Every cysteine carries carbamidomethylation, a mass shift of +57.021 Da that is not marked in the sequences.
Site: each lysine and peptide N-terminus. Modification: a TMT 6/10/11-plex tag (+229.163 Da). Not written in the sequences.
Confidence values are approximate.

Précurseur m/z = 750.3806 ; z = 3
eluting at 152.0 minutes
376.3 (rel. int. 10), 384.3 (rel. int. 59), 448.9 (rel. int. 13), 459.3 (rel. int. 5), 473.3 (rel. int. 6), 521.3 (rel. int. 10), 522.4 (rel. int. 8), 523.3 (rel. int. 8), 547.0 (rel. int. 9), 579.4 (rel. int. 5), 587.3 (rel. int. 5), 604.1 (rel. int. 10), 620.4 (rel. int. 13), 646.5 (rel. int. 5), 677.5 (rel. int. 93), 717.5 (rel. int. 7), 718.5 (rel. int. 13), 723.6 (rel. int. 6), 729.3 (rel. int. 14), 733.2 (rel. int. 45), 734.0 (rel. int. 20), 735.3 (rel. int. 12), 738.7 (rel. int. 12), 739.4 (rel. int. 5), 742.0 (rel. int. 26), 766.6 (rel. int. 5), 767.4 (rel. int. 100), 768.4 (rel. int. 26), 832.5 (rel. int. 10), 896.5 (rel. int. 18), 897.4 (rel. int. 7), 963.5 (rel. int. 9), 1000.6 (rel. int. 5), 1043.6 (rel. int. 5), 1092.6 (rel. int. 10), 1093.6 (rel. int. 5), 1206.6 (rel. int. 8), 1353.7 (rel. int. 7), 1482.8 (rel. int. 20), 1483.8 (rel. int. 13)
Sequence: YQVQSQENFEPFM[Oxidation]K
Certainty: very high, 99%
Modifications: oxidation on M13; Chemical formula: C96[13C]8H155N21[15N]2O30S; Monoisotopic mass: 2248.1240 Da; Precursor mass error: -1.8 ppm; Source protein: Fatty acid-binding protein, liver (Fabp1, P02692); Observed mass: 2248.120 Da
Fragment annotation:
376.3 (rel. int. 10) "y1", 384.3 (rel. int. 59) "y4++", 448.9 (rel. int. 13) "y5++", 459.3 (rel. int. 5) "?", 473.3 (rel. int. 6) "?", 521.3 (rel. int. 10) "b2", 522.4 (rel. int. 8) "?", 523.3 (rel. int. 8) "y2", 547.0 (rel. int. 9) "b7++", 579.4 (rel. int. 5) "y7++", 587.3 (rel. int. 5) "?", 604.1 (rel. int. 10) "b8++", 620.4 (rel. int. 13) "b3", 646.5 (rel. int. 5) "?", 677.5 (rel. int. 93) "b9++", 717.5 (rel. int. 7) "?", 718.5 (rel. int. 13) "?", 723.6 (rel. int. 6) "?", 729.3 (rel. int. 14) "?", 733.2 (rel. int. 45) "b10-H2O++", 734.0 (rel. int. 20) "?", 735.3 (rel. int. 12) "?", 738.7 (rel. int. 12) "?", 739.4 (rel. int. 5) "?", 742.0 (rel. int. 26) "b10++", 766.6 (rel. int. 5) "?", 767.4 (rel. int. 100) "y4", 768.4 (rel. int. 26) "y4 isotope", 832.5 (rel. int. 10) "?", 896.5 (rel. int. 18) "y5", 897.4 (rel. int. 7) "y5 isotope", 963.5 (rel. int. 9) "b6", 1000.6 (rel. int. 5) "?", 1043.6 (rel. int. 5) "y6", 1092.6 (rel. int. 10) "b7", 1093.6 (rel. int. 5) "b7 isotope", 1206.6 (rel. int. 8) "b8", 1353.7 (rel. int. 7) "b9", 1482.8 (rel. int. 20) "b10", 1483.8 (rel. int. 13) "b10 isotope"

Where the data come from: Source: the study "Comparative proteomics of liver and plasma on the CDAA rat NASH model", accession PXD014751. Species sampled: Rattus norvegicus. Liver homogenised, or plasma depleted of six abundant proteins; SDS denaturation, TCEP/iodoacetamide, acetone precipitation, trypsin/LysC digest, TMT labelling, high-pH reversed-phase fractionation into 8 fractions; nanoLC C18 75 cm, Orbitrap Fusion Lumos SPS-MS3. The digest was prepared with trypsin. Instrument: Orbitrap Fusion Lumos, CID. Expect fragment mass errors of up to 0.5 m/z.